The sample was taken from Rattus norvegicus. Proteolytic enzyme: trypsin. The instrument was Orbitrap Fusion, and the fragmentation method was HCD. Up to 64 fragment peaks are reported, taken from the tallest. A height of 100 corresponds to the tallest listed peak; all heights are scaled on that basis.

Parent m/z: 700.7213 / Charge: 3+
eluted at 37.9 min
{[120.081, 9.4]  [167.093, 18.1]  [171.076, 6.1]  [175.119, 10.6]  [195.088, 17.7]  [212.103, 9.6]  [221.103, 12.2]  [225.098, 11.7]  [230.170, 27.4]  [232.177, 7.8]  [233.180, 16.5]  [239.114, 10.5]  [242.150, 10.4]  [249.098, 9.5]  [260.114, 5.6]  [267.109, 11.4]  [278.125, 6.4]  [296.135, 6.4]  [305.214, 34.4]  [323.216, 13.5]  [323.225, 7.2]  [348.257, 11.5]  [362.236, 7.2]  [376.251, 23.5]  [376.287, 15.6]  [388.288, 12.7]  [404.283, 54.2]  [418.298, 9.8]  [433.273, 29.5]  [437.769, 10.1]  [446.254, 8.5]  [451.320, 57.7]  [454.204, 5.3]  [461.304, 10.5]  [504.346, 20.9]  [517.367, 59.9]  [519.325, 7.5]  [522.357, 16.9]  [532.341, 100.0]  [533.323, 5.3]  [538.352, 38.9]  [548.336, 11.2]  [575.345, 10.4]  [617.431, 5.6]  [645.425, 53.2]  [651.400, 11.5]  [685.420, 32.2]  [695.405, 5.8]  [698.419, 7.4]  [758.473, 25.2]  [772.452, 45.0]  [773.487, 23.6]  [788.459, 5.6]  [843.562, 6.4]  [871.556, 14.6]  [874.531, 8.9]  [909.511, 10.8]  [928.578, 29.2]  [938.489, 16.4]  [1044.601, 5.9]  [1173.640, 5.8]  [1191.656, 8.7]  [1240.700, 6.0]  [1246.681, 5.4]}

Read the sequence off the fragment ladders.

For the precursor at m/z 700.7213 in charge state 3+, the neutral mass is 2099.142 Da.

y ions read from the C-terminal end; the starting point is water plus a proton (19.018):
y1 451.320: +432.302 = K(+304.21)
y2 538.352: +87.032 = S
y3 685.420: +147.068 = F
y4 772.452: +87.032 = S
y5 909.511: +137.059 = H
Intact peptide (MH+) less the final y ion: 1190.64 = residues left unassigned

Reading the b ions from the N-terminus, with a proton (1.007) as the start:
b1 376.251: +375.244 = A with the terminal +304.21
b2 433.273: +57.022 = G
b3 532.341: +99.068 = V
b4 645.425: +113.084 = L/I
b5 773.487: +128.062 = Q
b6 874.531: +101.044 = T
b ion 1191.656: +317.125 = possibly M + W (order not shown)

Together the steps give [TMTpro]-AGVLQT<317.125>HSFSK[TMTpro], with each open stretch written as its mass. I and L are not distinguished.

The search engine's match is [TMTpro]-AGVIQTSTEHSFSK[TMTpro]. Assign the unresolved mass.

- STE: calculated 317.122, observed 317.125
Calculated mass 2099.151 Da; observed 2099.142 Da.

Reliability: 99%
Peaks accounted for:
* 120.081 = imm. F
* 225.098 = HS internal
* 239.114 = EH-CO internal
* 242.150 = IQ internal
* 249.098 = EH-H2O internal
* 267.109 = EH internal
* 305.214 = cleaved tag
* 348.257 = a1
* 376.251 = b1
* 433.273 = b2
* 446.254 = y5-H2O^2
* 451.320 = y1
* 504.346 = a3
* 532.341 = b3
* 538.352 = y2
* 617.431 = a4
* 645.425 = b4
* 685.420 = y3
* 772.452 = y4
* 773.487 = b5
* 874.531 = b6
* 909.511 = y5
* 1044.601 = b8-H2O
* 1173.640 = b9-H2O
* 1191.656 = b9